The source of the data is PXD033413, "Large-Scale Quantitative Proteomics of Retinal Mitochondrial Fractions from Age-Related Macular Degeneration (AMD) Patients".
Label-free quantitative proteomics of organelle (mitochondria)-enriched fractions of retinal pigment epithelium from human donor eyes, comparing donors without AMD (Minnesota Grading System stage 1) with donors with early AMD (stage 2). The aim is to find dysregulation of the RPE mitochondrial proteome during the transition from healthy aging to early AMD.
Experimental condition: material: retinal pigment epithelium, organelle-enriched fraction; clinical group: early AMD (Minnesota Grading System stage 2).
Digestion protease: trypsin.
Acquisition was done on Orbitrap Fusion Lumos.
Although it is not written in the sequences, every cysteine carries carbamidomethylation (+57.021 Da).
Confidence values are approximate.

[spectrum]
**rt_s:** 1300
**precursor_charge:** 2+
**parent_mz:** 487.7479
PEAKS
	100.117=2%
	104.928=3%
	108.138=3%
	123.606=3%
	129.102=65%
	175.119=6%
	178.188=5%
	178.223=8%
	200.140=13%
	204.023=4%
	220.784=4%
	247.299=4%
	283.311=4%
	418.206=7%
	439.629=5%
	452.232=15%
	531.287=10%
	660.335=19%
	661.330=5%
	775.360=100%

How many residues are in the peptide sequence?
Number of residues: 8.

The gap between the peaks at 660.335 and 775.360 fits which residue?
A gap of 115.025 fits aspartate (D), residue mass 115.027.

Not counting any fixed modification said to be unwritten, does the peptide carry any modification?
None.

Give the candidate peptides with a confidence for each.
AKDELNER
Match confidence: high

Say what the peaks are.
175.119 y1; 418.206 y3; 531.287 y4; 660.335 y5; 775.360 y6; 452.232 y7++; 200.140 b2

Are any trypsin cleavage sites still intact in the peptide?
1 left uncut: after K2.